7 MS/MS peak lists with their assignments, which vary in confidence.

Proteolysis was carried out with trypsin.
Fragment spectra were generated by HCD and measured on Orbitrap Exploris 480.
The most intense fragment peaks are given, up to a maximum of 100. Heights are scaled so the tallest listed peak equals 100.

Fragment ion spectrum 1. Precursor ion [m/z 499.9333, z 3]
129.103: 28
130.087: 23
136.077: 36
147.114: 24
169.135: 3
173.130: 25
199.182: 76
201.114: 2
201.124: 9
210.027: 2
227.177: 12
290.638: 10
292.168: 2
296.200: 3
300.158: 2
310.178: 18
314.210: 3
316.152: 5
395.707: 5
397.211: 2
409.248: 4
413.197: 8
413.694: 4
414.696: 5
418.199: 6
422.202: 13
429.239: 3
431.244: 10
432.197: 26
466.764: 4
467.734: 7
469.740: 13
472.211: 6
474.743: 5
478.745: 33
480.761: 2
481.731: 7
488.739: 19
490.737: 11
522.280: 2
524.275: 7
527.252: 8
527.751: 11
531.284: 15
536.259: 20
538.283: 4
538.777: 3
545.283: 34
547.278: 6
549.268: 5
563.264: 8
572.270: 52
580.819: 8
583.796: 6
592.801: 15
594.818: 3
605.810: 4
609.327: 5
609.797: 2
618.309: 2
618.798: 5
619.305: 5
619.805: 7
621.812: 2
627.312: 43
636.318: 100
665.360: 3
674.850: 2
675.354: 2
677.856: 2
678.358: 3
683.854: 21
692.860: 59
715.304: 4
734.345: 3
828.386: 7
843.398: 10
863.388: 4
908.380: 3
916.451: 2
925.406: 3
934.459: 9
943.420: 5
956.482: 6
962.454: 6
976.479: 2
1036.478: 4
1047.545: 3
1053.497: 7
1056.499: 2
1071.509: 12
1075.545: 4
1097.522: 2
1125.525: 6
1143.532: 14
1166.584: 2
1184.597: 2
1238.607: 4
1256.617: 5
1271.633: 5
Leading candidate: not identified

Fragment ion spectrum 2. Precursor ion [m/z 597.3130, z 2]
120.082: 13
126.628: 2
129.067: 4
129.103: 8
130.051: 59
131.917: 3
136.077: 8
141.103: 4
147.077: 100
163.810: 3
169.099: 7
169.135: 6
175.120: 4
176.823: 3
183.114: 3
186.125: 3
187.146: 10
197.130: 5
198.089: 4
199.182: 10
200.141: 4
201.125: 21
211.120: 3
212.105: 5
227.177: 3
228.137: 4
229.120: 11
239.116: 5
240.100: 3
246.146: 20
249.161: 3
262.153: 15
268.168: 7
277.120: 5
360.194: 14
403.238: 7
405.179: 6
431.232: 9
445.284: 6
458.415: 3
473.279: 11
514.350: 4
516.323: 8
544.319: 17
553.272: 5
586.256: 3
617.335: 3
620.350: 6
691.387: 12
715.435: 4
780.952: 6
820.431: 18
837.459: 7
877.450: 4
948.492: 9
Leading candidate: APVYLFEQVQ
Reliability: 0.99
Calculated monoisotopic mass: 1192.6128 Da
Cleavage: one end was not made by the enzyme
Annotation:
120.082  Imm-F
129.067  y1-H2O
130.051  y1-NH3
136.077  Imm-Y
141.103  a2
147.077  y1
169.099  b2
169.135  internal-PV-CO
197.130  internal-PV
228.137  y2-H2O
229.120  y2-NH3
246.146  y2
268.168  b3
277.120  internal-FE
360.194  internal-PVY
403.238  a4
405.179  internal-FEQ
431.232  b4
473.279  internal-PVYL
516.323  a5
544.319  b5
553.272  internal-YLFE
620.350  internal-PVYLF
691.387  b6
820.431  b7
948.492  b8

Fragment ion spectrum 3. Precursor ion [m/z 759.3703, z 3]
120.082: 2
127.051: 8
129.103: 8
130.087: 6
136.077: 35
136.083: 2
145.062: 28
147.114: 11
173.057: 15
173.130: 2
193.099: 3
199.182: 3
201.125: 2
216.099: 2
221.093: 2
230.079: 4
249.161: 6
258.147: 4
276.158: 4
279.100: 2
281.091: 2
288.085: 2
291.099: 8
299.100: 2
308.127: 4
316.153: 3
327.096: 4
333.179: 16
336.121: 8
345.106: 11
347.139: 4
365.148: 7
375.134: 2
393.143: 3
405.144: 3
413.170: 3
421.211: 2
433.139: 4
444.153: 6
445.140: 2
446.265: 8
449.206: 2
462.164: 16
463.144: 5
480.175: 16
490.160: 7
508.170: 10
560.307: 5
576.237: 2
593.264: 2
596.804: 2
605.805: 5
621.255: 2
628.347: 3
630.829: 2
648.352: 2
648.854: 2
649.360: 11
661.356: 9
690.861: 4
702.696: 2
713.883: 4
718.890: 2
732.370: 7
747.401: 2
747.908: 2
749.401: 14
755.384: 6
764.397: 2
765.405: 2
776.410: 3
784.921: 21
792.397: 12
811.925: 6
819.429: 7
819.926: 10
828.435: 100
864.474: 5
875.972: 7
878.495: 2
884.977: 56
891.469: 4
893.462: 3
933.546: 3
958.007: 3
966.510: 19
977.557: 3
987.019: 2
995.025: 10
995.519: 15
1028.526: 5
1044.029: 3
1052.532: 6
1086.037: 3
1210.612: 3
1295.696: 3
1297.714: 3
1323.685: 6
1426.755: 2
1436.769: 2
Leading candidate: DGN[+0.9840]GYISAAELRHVMTNLGEK
Reliability: 0.99
Calculated monoisotopic mass: 2275.0903 Da
Annotation:
129.103  y1-H2O
130.087  y1-NH3
136.077  Imm-Y
145.062  a2
147.114  y1
173.057  b2
173.130  internal-IS-CO
193.099  internal-GY-CO
201.125  internal-IS
216.099  internal-TN
221.093  internal-GY
230.079  internal-GN[+0.9840]G
258.147  y2-H2O
276.158  y2
288.085  b3
316.153  y3-NH3
327.096  b4-H2O
333.179  y3
336.121  internal-N[+0.9840]GY
345.106  b4
347.139  internal-MTN
393.143  internal-GN[+0.9840]GY
421.211  internal-GYIS
446.265  y4
449.206  internal-N[+0.9840]GYI
480.175  a5
490.160  b5-H2O
508.170  b5
560.307  y5
593.264  a6
621.255  b6
649.360  y11++
661.356  y6
713.883  y12++
749.401  y13++
776.410  y14-NH3++
784.921  y14++
792.397  y7
819.429  y15-H2O++
819.926  y15-NH3++
828.435  y15++
875.972  y16-H2O++
884.977  y16++
891.469  y8
966.510  y17++
995.025  y18++
995.519  y18++ M+1
1028.526  y9
1044.029  y19-NH3++
1052.532  y19++
1297.714  y11
1426.755  y12

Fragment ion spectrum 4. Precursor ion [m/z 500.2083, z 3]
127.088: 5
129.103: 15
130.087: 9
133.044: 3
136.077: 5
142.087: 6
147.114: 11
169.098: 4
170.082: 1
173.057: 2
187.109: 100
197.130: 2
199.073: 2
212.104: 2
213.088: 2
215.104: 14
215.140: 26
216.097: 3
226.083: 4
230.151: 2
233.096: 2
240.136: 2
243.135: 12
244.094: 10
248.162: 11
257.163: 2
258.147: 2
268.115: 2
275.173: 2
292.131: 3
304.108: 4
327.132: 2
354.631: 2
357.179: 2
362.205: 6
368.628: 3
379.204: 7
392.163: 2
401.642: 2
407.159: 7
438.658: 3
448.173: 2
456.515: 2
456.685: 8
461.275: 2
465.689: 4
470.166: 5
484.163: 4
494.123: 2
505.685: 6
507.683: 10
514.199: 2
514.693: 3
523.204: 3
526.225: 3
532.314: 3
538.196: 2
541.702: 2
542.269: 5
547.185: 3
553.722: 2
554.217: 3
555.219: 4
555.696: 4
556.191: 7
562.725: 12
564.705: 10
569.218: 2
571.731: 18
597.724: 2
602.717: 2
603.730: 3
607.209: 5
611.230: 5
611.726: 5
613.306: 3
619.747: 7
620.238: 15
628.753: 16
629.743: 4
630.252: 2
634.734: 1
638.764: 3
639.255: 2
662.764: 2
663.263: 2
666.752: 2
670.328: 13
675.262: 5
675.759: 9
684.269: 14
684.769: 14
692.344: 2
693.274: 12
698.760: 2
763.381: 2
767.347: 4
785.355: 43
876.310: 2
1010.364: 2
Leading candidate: LENPDEAC[+57.0215]AVSQK with a calcium ion in place of two protons (+37.947 Da) (unlocalised)
Reliability: 0.90
Annotation:
129.103  y1-H2O
130.087  y1-NH3
133.044  Imm-C(cam)
147.114  y1
215.140  a2
243.135  b2
257.163  y2-H2O
258.147  y2-NH3
275.173  y2
327.132  internal-NPD
357.179  b3
362.205  y3
456.685  y8-H2O++
461.275  y4
465.689  y8++
494.123  internal-NPDE[+37.9469]
514.199  y9-H2O++
514.693  y9-NH3++
523.204  y9++
532.314  y5
562.725  y10-H2O++
571.731  y10++
619.747  y11-H2O++
620.238  y11-NH3++
628.753  y11++
684.269  y12-H2O++
684.769  y12-H2O++ M+1
692.344  y6
693.274  y12++
763.381  y7

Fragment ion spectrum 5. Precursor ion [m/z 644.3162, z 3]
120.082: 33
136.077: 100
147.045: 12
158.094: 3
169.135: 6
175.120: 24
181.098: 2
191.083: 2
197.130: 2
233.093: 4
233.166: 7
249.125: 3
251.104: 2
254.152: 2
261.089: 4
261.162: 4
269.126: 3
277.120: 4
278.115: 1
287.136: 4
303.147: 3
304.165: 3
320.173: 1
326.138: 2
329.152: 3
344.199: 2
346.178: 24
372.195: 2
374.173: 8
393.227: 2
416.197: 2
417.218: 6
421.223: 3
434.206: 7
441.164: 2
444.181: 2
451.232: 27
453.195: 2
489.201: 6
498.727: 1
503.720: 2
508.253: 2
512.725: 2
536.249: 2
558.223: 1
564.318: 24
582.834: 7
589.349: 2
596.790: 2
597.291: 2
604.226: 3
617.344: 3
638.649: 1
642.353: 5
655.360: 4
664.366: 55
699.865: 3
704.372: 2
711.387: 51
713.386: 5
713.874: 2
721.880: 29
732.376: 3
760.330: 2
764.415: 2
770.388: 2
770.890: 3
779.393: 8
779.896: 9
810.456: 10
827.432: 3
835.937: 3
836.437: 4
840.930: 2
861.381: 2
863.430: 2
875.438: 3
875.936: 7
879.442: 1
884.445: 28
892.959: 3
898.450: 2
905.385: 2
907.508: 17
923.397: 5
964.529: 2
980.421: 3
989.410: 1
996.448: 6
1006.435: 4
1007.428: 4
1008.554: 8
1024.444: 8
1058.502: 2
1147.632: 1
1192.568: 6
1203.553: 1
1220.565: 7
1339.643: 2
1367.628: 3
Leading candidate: YN[-17.0265]LDDYRTPVFIFER
Reliability: 0.70
Annotation:
120.082  Imm-F
136.077  Imm-Y
158.094  y1-NH3
169.135  internal-PV-CO
175.120  y1
197.130  internal-PV
233.093  a2
233.166  internal-FI-CO
249.125  internal-FE-CO
261.089  b2
261.162  internal-FI
277.120  internal-FE
287.136  y2-NH3
304.165  y2
320.173  internal-YR
326.138  internal-N[-17.0265]LD
344.199  internal-PVF
346.178  a3
374.173  b3
421.223  internal-YRT
434.206  y3-NH3
441.164  internal-N[-17.0265]LDD
451.232  y3
453.195  b7-H2O++
489.201  b4
503.720  b8-H2O++
512.725  b8++
536.249  internal-DYRT
564.318  y4
582.834  y9++
604.226  b5
638.649  prec-NH3+++
655.360  y10-H2O++
664.366  y10++
711.387  y5
721.880  y11++
770.388  y12-H2O++
770.890  y12-H2O++ M+1
779.393  y12++
779.896  y12++ M+1
810.456  y6
835.937  y13++
836.437  y13++ M+1
875.438  y14-H2O++
875.936  y14-NH3++
884.445  y14++
905.385  b7-H2O
907.508  y7
923.397  b7
996.448  a8
1006.435  b8-H2O
1008.554  y8
1024.444  b8
1147.632  y9-NH3
1192.568  a10
1220.565  b10
1339.643  a11
1367.628  b11

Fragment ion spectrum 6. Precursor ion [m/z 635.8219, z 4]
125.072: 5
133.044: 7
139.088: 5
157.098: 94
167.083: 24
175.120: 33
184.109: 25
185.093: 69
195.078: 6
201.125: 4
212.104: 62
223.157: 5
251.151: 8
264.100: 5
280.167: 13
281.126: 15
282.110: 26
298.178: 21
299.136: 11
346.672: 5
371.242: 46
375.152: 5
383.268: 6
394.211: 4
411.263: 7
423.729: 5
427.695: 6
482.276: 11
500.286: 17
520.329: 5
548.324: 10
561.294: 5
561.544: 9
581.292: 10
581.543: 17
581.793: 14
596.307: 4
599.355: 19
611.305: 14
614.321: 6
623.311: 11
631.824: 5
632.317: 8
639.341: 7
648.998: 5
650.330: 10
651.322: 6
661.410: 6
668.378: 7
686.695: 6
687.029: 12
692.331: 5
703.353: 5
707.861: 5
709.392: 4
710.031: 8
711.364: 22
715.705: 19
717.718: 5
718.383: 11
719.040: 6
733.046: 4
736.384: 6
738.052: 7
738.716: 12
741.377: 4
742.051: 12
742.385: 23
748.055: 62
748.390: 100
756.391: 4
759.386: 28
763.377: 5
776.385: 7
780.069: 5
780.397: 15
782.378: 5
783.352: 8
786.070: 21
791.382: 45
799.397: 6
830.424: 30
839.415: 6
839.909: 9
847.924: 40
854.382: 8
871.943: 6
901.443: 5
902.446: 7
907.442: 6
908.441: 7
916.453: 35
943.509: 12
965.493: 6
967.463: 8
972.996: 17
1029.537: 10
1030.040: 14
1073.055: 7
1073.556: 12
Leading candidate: no peptide assigned

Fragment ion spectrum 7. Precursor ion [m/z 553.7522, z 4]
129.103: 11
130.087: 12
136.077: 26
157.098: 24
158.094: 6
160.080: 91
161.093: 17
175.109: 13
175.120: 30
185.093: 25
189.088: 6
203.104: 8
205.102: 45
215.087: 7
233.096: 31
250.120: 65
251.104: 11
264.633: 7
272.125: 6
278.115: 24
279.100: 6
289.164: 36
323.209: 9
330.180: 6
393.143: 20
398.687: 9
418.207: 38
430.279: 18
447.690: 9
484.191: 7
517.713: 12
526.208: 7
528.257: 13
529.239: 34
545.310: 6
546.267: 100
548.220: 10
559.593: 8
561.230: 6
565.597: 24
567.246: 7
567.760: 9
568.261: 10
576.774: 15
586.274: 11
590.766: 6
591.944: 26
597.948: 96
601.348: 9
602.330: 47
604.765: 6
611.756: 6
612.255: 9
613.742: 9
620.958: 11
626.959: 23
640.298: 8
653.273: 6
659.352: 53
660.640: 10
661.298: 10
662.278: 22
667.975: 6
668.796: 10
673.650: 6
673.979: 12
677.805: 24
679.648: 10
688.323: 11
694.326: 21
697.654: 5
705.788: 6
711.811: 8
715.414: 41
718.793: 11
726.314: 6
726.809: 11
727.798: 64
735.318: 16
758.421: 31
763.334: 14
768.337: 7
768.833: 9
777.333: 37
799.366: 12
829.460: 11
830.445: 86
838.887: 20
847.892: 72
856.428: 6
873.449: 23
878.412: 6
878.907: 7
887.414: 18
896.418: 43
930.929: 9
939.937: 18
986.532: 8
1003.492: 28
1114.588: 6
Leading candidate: MTTSPPKDSDQLDVIQENR plus a calcium ion in place of two protons (+37.947 Da), site not determined
Reliability: 0.90
Annotation:
157.098  internal-SP-CO
158.094  y1-NH3
161.093  internal-TS-CO
175.109  internal-TT-CO
175.120  y1
185.093  internal-SP
189.088  internal-TS
203.104  internal-TT
205.102  a2
215.087  b2-H2O
233.096  b2
264.633  y4-H2O++
289.164  y2
323.209  internal-PPK
330.180  y5++
418.207  y3
528.257  y4-H2O
529.239  y4-NH3
546.267  y4
565.597  y14+++
597.948  y15+++
613.742  b11++
626.959  y16+++
659.352  y5
660.640  y17+++
668.796  y11-H2O++
677.805  y11++
694.326  y18+++
718.793  b13-H2O++
726.314  y12-H2O++
726.809  y12-NH3++
727.798  b13++
735.318  y12++
758.421  y6
777.333  b14++
799.366  y13++
838.887  y14-H2O++
847.892  y14++
856.428  y7-NH3
873.449  y7
887.414  y15-H2O++
896.418  y15++
930.929  y16-H2O++
939.937  y16++
986.532  y8
1114.588  y9